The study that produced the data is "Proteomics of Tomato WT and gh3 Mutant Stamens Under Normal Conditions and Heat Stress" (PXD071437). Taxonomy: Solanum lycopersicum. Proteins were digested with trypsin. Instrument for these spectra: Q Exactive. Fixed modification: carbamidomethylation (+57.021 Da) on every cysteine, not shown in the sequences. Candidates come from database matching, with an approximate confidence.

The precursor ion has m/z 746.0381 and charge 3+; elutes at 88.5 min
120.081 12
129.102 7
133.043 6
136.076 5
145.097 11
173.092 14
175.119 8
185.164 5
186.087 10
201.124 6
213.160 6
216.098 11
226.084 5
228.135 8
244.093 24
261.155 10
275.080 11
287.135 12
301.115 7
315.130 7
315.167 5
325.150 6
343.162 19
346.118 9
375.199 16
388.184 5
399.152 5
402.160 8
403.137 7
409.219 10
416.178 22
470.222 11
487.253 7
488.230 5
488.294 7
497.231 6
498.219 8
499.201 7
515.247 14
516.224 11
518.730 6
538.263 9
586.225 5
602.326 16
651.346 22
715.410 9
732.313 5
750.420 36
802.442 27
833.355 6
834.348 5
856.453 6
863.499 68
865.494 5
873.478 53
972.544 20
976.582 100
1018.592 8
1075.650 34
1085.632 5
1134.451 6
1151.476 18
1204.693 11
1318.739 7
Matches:
  CNAGLSFTNADLVASLNLNNK (99%)
Formula: C94H154N28O33S | Monoisotopic mass: 2235.0954 Da | Intensity explained: 35% | Bond coverage: 12 of 20 | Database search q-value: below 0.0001 | Organism: Solanum lycopersicum | Measured neutral mass: 2235.092 Da | Residues whose order the peaks leave open: C1-N2, S6-D11, N17-L18, N20-K21
Explained peaks:
120.081 12 Imm-F
129.102 7 y1-H2O
133.043 6 a1
136.076 5 ?
145.097 11 ?
173.092 14 ?
175.119 8 ?
185.164 5 ?
186.087 10 ?
201.124 6 ?
213.160 6 ?
216.098 11 ?
226.084 5 ?
228.135 8 ?
244.093 24 ?
261.155 10 y2
275.080 11 b2
287.135 12 ?
301.115 7 int NAD
315.130 7 ?
315.167 5 int SLN
325.150 6 ?
343.162 19 ?
346.118 9 b3
375.199 16 y3
388.184 5 ?
399.152 5 ?
402.160 8 int TNAD
403.137 7 b4
409.219 10 ?
416.178 22 ?
470.222 11 ?
487.253 7 ?
488.230 5 a5
488.294 7 ?
497.231 6 ?
498.219 8 ?
499.201 7 b5-NH3
515.247 14 ?
516.224 11 b5
518.730 6 ?
538.263 9 ?
586.225 5 b6-NH3
602.326 16 y5
651.346 22 ?
715.410 9 y6
732.313 5 b7-H2O
750.420 36 ?
802.442 27 y7
833.355 6 b8-H2O
834.348 5 b8-NH3
856.453 6 y8-NH3
863.499 68 ?
865.494 5 ?
873.478 53 y8
972.544 20 y9
976.582 100 ?
1018.592 8 ?
1075.650 34 ?
1085.632 5 y10
1134.451 6 b11-NH3
1151.476 18 b11
1204.693 11 ?
1318.739 7 ?
Another precursor seems to contribute: TANEVIIVIEAYR (2+), giving 173.092 (b2), 175.119 (y1), 287.135 (b3), 409.219 (y3), 416.178 (b4), 515.247 (b5), 538.263 (y4), 651.346 (y5), 863.499 (y7), 976.582 (y8), 1075.650 (y9), 1204.693 (y10), 1318.739 (y11)